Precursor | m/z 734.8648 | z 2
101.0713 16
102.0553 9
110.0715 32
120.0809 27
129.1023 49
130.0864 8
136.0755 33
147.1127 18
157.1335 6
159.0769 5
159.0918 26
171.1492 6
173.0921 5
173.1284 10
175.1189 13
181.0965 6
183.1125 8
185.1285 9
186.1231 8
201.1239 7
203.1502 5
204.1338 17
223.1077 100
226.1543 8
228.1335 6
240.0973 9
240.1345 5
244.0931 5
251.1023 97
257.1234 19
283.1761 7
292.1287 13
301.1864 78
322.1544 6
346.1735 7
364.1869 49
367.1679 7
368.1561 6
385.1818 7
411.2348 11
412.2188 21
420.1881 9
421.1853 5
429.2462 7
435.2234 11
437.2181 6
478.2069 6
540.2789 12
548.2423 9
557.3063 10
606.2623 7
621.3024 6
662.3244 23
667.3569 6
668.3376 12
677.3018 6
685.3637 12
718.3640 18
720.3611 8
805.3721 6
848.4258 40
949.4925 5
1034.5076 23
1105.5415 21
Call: SYLAWYQQQPGK 0.99
Mods: none
Elemental formula: C69H97N17O19
Monoisotopic mass: 1467.7147 Da
Matched intensity: 75%
Neutral mass: 1467.715 Da
Residues the ladder does not order: S1-Y2
Fragment assignments: a2 (223.11); b2 (251.10); y3 (301.19); y1-H2O (129.10); b3 (364.19); y7 (848.43); imm(Y) (136.08); imm(W) (159.09); y8 (1034.51); y4-NH3 (412.22); y9 (1105.54); int QQ (257.12); y1 (147.11); y2 (204.13); imm(Q) (101.07); int YQ (292.13); y6-NH3 (668.34); y6 (685.36); y5-NH3 (540.28); y4-H2O (411.23); b4 (435.22); y5 (557.31); int LA (185.13); int YQQ (420.19); int YQQQ (548.24); y2-H2O (186.12); y1-NH3 (130.09); int QQQ (385.18); y4 (429.25); b3-H2O (346.17); y3-H2O (283.18); int WYQQ (606.26); int LA-CO (157.13); int WYQ (478.21); b5 (621.30); int AWY (421.19)

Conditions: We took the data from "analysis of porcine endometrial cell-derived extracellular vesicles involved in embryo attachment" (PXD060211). Organism of origin: Sus scrofa domesticus. Sample conditions: strain: primary endometrial cells; material: extracellular vesicles from cell culture medium; medium: DMEM without fetal bovine serum. The sample was digested using trypsin. Acquisition instrument: Q Exactive.